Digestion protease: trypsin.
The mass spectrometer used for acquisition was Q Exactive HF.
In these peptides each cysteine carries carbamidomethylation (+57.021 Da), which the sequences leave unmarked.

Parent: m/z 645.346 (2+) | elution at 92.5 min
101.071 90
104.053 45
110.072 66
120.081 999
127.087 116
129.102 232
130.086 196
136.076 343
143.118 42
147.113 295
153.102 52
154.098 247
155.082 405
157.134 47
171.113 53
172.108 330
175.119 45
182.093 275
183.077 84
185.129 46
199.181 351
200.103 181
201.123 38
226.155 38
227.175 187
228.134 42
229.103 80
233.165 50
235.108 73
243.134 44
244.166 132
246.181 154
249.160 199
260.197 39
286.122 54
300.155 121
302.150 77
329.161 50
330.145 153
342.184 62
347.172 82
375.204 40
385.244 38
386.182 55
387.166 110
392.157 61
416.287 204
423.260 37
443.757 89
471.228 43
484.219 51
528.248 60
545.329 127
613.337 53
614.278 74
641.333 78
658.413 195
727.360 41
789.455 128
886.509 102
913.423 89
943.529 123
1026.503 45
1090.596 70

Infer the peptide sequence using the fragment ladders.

The precursor's neutral mass is 1288.677 Da, given m/z 645.346 and charge 2+.

y ions, from the C-terminus, starting at water plus a proton (19.018):
y1 147.113: +128.095 = K
y2 246.181: +99.068 = V
y4 416.287: +170.106 = perhaps A + V, or G + L/I (order unknown)
y5 545.329: +129.042 = E
y6 658.413: +113.084 = L/I
y7 789.455: +131.042 = M
y8 886.509: +97.054 = P
y9 943.529: +57.020 = G
y10 1090.596: +147.067 = F
Step from the final y ion to the whole peptide (MH+): 199.09 = perhaps A + Q (order unknown)

From the N-terminus, the b series, with one proton (1.007) as its origin:
b2 200.103: +199.096 = perhaps A + Q (order unknown)
b3 347.172: +147.069 = F

Together the steps give [gap 199.096]FGPMLE[gap 170.106]VK, with each open stretch written as its mass. L is written for L/I.

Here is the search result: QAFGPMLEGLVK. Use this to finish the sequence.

199.096: QA, 199.096 by calculation
170.106: GL, 170.106 by calculation
The whole peptide comes to 1288.685 Da, against 1288.677 measured.

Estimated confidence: fairly confident, 90%
Peak labels: a1+ (101.071); M immonium (104.053); F immonium (120.081); int(GP-CO) (127.087); y1-H2O+ (129.102); y1-NH3+ (130.086); int(GL-CO) (143.118); y1+ (147.113); int(GP) (155.082); int(GL) (171.113); a2+ (172.108); b2-H2O+ (182.093); b2-NH3+ (183.077); b2+ (200.103); int(PM) (229.103); int(LE) (243.134); y2+ (246.181); int(GPM) (286.122); int(LEG) (300.155); int(FGP) (302.150); b3-H2O+ (329.161); b3-NH3+ (330.145); int(PML) (342.184); b3+ (347.172); b4-H2O+ (386.182); b4-NH3+ (387.166); y4+ (416.287); y8++ (443.757); int(PMLE) (471.228); b5-NH3+ (484.219); int(PMLEG) (528.248); y5+ (545.329); b6-H2O+ (614.278); int(PMLEGL) (641.333); y6+ (658.413); b7-H2O+ (727.360); y7+ (789.455); y8+ (886.509); b9-H2O+ (913.423); y9+ (943.529); b10-H2O+ (1026.503); y10+ (1090.596)